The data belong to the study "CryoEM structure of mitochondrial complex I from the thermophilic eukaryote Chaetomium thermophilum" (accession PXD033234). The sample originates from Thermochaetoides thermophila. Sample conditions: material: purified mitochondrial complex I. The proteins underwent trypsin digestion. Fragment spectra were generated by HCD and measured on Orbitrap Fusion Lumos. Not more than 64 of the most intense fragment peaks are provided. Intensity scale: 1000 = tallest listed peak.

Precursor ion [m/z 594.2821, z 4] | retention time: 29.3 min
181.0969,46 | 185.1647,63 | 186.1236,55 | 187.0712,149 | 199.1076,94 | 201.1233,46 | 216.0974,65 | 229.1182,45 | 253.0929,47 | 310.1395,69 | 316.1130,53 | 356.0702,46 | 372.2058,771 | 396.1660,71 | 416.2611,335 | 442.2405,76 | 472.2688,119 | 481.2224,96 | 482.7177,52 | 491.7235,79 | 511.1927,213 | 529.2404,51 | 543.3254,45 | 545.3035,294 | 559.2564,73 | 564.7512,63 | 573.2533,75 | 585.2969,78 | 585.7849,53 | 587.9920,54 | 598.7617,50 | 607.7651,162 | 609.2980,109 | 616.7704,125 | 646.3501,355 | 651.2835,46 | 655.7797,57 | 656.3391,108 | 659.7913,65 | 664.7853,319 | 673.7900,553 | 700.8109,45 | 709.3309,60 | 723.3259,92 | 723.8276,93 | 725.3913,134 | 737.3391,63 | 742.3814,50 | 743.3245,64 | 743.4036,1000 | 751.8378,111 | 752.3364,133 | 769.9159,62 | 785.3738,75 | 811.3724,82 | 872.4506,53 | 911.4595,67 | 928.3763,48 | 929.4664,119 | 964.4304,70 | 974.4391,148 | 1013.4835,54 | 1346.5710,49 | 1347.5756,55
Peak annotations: 181.0969 -> internal-PT-H2O, 187.0712 -> internal-GE, 199.1076 -> internal-PT, 201.1233 -> a(2), 229.1182 -> b(2), 372.2058 -> y(7)++, 416.2611 -> y(4), 482.7177 -> b(9)-H2O++, 491.7235 -> b(9)++, 529.2404 -> b(4), 545.3035 -> y(5), 573.2533 -> b(10)++, 607.7651 -> b(11)-H2O++, 616.7704 -> b(11)++, 646.3501 -> y(6), 664.7853 -> b(12)-H2O++, 673.7900 -> b(12)++, 723.3259 -> b(13)++, 723.8276 -> b(13)++ iso1, 725.3913 -> y(7)-H2O, 737.3391 -> b(6), 743.3245 -> b(14)-NH3++, 743.4036 -> y(7), 751.8378 -> b(14)++, 752.3364 -> b(14)++ iso1, 872.4506 -> y(8), 911.4595 -> y(9)-H2O, 929.4664 -> y(9), 964.4304 -> b(9)-H2O, 1346.5710 -> b(12), 1347.5756 -> b(12) iso1
Likeliest peptide: LDYHAHSGTYSNVGEPTEGALR (confident, 99%)
Formula: C102H152N30O36 | Monoisotopic mass: 2373.0986 Da | Precursor mass error: +0.3 ppm | Measured neutral mass: 2373.099 Da | Order not shown by the fragments: L1-D2, Y3-H4, A5-H6, S7-T9, G19-R22